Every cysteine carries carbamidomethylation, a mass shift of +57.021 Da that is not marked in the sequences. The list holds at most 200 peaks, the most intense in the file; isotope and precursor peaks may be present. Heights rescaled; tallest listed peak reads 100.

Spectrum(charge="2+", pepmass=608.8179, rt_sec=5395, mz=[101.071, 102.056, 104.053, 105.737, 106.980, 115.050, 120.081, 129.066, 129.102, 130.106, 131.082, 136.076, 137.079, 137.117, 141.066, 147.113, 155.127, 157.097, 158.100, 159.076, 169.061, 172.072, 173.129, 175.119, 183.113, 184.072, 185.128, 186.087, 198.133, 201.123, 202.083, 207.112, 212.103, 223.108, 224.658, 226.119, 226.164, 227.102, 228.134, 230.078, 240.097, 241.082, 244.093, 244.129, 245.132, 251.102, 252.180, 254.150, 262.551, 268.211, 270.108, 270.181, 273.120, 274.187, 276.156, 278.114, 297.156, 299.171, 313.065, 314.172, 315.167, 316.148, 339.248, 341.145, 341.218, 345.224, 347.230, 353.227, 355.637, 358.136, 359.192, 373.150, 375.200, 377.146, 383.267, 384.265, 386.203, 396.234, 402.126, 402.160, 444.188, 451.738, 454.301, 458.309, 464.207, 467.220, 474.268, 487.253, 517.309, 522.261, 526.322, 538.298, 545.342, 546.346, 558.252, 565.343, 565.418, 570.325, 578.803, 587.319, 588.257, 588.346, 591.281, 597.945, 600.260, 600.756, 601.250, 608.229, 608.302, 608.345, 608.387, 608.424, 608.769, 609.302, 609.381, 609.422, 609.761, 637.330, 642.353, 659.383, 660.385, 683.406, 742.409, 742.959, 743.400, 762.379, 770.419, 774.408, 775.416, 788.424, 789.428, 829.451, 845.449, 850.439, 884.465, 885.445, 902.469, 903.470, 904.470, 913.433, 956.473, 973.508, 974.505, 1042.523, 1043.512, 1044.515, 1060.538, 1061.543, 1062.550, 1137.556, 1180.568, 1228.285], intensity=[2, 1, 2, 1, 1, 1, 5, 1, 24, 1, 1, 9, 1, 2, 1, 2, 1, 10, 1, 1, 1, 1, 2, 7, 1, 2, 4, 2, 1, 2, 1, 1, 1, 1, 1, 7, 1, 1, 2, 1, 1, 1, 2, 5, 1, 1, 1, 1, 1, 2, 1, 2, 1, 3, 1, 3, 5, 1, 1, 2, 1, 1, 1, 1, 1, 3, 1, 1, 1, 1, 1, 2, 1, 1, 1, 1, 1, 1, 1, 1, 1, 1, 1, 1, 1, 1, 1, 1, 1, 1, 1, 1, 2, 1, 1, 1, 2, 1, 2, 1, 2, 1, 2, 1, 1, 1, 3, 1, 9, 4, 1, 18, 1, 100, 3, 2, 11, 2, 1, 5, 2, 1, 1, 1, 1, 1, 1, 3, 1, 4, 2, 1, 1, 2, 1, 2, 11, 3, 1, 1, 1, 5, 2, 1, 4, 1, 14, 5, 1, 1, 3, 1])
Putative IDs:
1. [+43.0058]-ISANENSLAVR (0.99)
Modifications: carbamylation on the N-terminus
Calculated monoisotopic mass: 1215.6208 Da
Intensity explained: 40%
Cleavages seen: 10 of 10
Observed mass: 1215.621 Da
Residues the ladder does not order: none
Marked peaks: E immonium (102.056); a1 (129.102); a1+i (130.106); SA-CO internal (131.082); SA-H2O internal (141.066); b1 (157.097); b1+i (158.100); SA internal (159.076); SL-CO internal (173.129); y1 (175.119); SL-H2O internal (183.113); NS-H2O internal (184.072); LA internal (185.128); AN internal (186.087); SL internal (201.123); NS internal (202.083); b2-H2O (226.119); NE internal (244.093); b2 (244.129); b2+i (245.132); SAN internal (273.120); y2 (274.187); b3-H2O (297.156); b3 (315.167); y3 (345.224); NEN internal (358.136); y7-NH3^2 (386.203); SANE internal (402.160); y8^2 (451.738); y4 (458.309); y9^2 (487.253); y10-NH3^2 (522.261); y5 (545.342); y5+i (546.346); b5 (558.252); y6-NH3 (642.353); y6 (659.383); y6+i (660.385); y7-H2O (770.419); y7 (788.424); y7+i (789.428); y8-H2O (884.465); y8-NH3 (885.445); y8 (902.469); y8+i (903.470); y8+2i (904.470); y9-NH3 (956.473); y9 (973.508); y9+i (974.505); b10 (1042.523); y10-NH3 (1043.512); y10-NH3+i (1044.515); y10 (1060.538); y10+i (1061.543); y10+2i (1062.550)

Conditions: The biological material was derived from Homo sapiens. Conditions of this sample: material: cells; strain: 143B.TK- and its rho0 derivative (mixed); method: SILAC labelling, Q Exactive; silac mix: rho0 cells versus parental 143B.TK- cells. The enzyme used for digestion was trypsin. Dissociation method: HCD.